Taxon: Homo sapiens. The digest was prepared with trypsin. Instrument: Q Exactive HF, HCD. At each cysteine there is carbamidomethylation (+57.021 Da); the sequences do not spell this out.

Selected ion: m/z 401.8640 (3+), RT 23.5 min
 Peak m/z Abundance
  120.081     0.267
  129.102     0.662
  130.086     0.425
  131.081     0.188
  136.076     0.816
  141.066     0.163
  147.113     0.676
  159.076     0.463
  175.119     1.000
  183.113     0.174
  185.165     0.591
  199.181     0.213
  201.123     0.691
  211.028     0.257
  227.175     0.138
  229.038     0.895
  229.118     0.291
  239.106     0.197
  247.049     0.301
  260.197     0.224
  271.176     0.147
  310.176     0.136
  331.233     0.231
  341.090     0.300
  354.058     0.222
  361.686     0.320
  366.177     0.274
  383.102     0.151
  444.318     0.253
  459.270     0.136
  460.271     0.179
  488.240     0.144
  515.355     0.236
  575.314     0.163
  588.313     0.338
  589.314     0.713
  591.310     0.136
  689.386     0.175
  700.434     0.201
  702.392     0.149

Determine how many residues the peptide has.
It contains 9 residues.

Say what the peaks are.
y(1)-H2O at 129.102, y(1)-NH3 at 130.086, Imm-Y at 136.076, y(1) at 147.113, a(2) at 201.123, b(2) at 229.118, y(2) at 310.176, b(3) at 366.177, y(7)++ at 488.240

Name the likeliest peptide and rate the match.
DIHHIDYYK - 98%

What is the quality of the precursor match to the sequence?
-1.5 ppm, based on a calculated m/z of 401.8646.